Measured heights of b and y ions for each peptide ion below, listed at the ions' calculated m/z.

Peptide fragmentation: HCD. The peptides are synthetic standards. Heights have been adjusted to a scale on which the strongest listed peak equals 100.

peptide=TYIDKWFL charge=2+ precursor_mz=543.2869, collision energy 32
```text
265.118  100 = b2
821.456  61 = y6
708.372  50 = y5
132.102  44 = y1
593.345  22 = y4
279.170  17 = y2
807.404  17 = b6
465.250  11 = y3
```

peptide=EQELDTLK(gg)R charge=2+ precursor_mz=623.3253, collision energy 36
```text
746.416  100 = y5
631.389  69 = y4
988.542  66 = y7
859.500  55 = y6
175.119  31 = y1
417.257  21 = y2
530.341  19 = y3
258.108  18 = b2
387.151  6 = b3
```

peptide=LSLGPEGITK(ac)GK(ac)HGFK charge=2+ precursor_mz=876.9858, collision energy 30
```text
720.386  100 = y13(2+)
691.875  86 = y12(2+)
986.542  64 = y8
776.928  52 = y14(2+)
1156.647  43 = y10
715.389  34 = y6
1382.743  28 = y12
488.262  24 = y4
820.444  24 = y15(2+)
1439.764  22 = y13
351.203  21 = y3
885.494  21 = y7
201.123  13 = b2
1099.626  13 = y9
868.477  11 = b9
578.827  10 = y10(2+)
147.113  7 = y1
371.229  6 = b4
654.346  6 = b7
294.181  5 = y2
658.367  5 = y5
1402.769  5 = b13
643.349  4 = y11(2+)
597.324  2 = b6
767.430  2 = b8
1038.583  2 = b10
1552.848  2 = y14
```

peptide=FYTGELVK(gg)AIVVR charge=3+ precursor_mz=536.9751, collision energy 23
```text
649.893  100 = y11(2+)
557.377  26 = y5
400.261  25 = y6(2+)
311.139  20 = b2
373.256  19 = y3
731.425  18 = y12(2+)
486.340  17 = y4
799.515  11 = y6
599.369  10 = y10(2+)
810.403  10 = b7
449.795  8 = y7(2+)
711.335  8 = b6
274.187  5 = y2
506.337  5 = y8(2+)
175.119  4 = y1
412.187  4 = b3
618.835  4 = b10(2+)
526.774  3 = b8(2+)
562.293  3 = b9(2+)
598.251  3 = b5
898.583  3 = y7
1123.578  3 = b9
570.859  2 = y9(2+)
243.674  1 = y4(2+)
1236.662  1 = b10
```

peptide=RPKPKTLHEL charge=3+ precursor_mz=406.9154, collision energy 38
```text
382.256  100 = b3
254.161  90 = b2
479.801  65 = b8(2+)
398.203  60 = y3
132.102  51 = y1
607.404  21 = b5
821.536  19 = b7
304.206  17 = b5(2+)
240.158  13 = b4(2+)
612.335  12 = y5
708.452  12 = b6
740.430  12 = y6
479.309  11 = b4
411.271  10 = b7(2+)
837.483  8 = y7
511.287  7 = y4
419.245  6 = y7(2+)
354.729  4 = b6(2+)
```

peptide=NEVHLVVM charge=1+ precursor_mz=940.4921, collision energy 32
```text
480.220  100 = b4
593.304  80 = b5
692.373  37 = b6
244.093  21 = b2
343.161  21 = b3
598.338  9 = y5
791.441  8 = b7
249.127  3 = y2
150.058  1 = y1
```